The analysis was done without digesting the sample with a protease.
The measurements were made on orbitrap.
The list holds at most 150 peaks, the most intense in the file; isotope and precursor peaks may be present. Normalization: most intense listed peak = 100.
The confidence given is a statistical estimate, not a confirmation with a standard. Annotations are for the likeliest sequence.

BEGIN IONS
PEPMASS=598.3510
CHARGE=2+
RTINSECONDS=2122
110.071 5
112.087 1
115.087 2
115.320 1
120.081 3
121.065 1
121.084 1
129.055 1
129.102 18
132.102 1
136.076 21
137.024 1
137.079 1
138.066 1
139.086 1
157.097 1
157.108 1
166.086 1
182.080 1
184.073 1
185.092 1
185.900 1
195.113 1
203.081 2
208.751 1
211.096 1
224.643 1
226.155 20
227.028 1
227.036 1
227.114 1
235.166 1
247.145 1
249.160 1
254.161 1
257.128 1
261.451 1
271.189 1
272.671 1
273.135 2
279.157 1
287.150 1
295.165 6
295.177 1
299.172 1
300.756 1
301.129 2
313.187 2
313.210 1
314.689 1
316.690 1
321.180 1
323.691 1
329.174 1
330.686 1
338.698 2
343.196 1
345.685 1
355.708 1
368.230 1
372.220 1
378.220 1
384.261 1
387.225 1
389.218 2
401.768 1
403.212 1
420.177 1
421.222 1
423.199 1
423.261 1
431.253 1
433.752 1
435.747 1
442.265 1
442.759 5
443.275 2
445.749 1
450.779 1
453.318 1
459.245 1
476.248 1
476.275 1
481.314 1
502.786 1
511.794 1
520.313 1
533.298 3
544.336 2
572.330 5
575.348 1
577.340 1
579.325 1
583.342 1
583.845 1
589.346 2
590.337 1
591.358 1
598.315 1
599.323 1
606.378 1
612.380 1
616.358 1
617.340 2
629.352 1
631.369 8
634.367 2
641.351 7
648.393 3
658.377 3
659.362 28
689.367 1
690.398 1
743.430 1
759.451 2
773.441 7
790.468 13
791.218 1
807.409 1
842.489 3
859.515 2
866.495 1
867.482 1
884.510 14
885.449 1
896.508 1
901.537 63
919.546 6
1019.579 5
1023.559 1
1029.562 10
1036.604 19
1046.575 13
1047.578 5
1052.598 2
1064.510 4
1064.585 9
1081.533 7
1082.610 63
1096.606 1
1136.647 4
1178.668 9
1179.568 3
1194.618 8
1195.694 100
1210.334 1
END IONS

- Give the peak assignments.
  132.10 -> y(1) +I | 295.17 -> y(2) +Y | 423.26 -> y(3) +K | 520.31 -> y(4) +P | 313.21 -> b(2) +RR | 476.28 -> b(3) +Y | 338.70 -> b(5)^2 +LS | 773.44 -> b(6) +P | 387.23 -> b(6)^2 | 901.54 -> b(7) +K | 459.25 -> b(3)-NH3 | 572.33 -> b(4)-NH3 | 658.38 -> b(5)-H2O | 659.36 -> b(5)-NH3 | 378.22 -> b(6)-H2O^2 | 884.51 -> b(7)-NH3 | 442.27 -> b(7)-H2O^2 | 442.76 -> b(7)-NH3^2 | 1195.69 -> precursor | 295.18 -> internal-SPK-H2O | 313.19 -> internal-SPK | 389.22 -> internal-PKY | 476.25 -> internal-SPKY | 112.09 -> imm. R-NH3 | 136.08 -> imm. Y | 137.08 -> imm. Y+i

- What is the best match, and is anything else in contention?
  RRYLSPKYI 99%

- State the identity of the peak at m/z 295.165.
  The ion observed at m/z 295.165 is y(2). It represents the last 2 residues (YI), charge 1+.

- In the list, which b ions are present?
  b2, b3, b5, b6 and b7.